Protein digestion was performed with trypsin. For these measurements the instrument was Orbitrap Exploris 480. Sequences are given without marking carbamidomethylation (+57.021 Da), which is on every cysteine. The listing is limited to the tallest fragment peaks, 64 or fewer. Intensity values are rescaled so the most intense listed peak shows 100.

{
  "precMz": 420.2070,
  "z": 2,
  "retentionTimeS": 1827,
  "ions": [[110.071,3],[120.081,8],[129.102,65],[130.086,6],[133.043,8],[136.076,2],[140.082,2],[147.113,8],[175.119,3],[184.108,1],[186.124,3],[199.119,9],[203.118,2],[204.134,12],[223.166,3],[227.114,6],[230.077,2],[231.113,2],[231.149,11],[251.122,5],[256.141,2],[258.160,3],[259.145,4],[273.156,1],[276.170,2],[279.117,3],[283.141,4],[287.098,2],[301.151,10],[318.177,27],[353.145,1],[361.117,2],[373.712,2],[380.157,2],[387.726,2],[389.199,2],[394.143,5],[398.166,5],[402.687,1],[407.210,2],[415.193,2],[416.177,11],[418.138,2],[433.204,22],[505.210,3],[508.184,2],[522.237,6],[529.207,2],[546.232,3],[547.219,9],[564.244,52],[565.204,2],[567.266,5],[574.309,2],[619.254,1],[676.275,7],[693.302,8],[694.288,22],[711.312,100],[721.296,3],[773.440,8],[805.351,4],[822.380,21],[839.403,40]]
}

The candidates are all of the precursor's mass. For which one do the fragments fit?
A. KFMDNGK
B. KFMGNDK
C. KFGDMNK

A fits best. In terms of matched b and y ions, the counts are 10 for A, 7 for B and 5 for C.

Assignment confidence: 0.99
Assignments:
147.113 → y1
204.134 → y2
318.177 → y3
433.204 → y4
564.244 → y5
711.312 → y6
276.170 → b2
407.210 → b3
522.237 → b4
693.302 → b6
129.102 → y1-H2O
130.086 → y1-NH3
186.124 → y2-H2O
301.151 → y3-NH3
415.193 → y4-H2O
416.177 → y4-NH3
546.232 → y5-H2O
547.219 → y5-NH3
694.288 → y6-NH3
258.160 → b2-H2O
259.145 → b2-NH3
389.199 → b3-H2O
505.210 → b4-NH3
619.254 → b5-NH3
676.275 → b6-NH3
839.403 → precursor
230.077 → DN internal
251.122 → FM-CO internal
279.117 → FM internal
287.098 → DNG internal
361.117 → MDN internal
394.143 → FMD internal
418.138 → MDNG internal
508.184 → FMDN internal
120.081 → F immonium